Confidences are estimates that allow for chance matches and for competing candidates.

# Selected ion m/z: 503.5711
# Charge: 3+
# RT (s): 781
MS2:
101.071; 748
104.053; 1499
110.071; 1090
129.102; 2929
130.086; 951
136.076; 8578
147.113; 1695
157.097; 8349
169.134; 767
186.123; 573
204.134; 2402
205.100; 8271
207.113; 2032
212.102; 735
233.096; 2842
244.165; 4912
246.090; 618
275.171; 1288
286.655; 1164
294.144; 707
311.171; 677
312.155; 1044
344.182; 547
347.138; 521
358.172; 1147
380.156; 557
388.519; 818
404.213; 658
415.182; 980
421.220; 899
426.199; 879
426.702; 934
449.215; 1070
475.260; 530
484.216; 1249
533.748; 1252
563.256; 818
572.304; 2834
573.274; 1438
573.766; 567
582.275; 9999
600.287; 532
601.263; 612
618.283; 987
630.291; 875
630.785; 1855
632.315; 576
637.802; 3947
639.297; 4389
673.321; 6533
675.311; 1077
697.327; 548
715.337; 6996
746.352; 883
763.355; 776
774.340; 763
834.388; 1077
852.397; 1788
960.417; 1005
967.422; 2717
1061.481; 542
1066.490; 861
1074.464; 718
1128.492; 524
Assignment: YAGRPSMACPAEGAK
ID confidence: 98%
Modifications: none; Formula: C63H101N19O20S2; Calculated mass: 1507.6912 Da; Error: +0.2 ppm; Matched intensity: 34%; Backbone bonds with an ion: 10 of 14; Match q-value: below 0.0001; Source protein: oxoglutarate dehydrogenase (succinyl-transferring) (Amuc_1693, B2UM67); Position in protein: 886-900; Taxon: Akkermansia muciniphila; Precursor neutral mass: 1507.691 Da
Annotated peaks: y1 147.11, y3 275.17, y4 404.21, y6 572.30, y6++ 286.66, y7 675.31, y8 746.35, y11 1061.48, y13++ 637.80, y14++ 673.32, y14+++ 449.22, b6 632.32, b7 763.36, b8 834.39, y1-H2O 129.10, y1-NH3 130.09, y12-H2O++ 600.29, a2 207.11, PAEGA internal 426.20, imm. M 104.05, imm. Y 136.08

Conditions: Sample source (organism): Akkermansia muciniphila ATCC BAA-835. The sample: strain: MucT (ATCC BAA-835); material: cells; medium: basal medium; treatment: vehicle control; time: 21 h. Peptides were produced with trypsin as the protease. Run on Orbitrap Exploris 480, fragmented with HCD.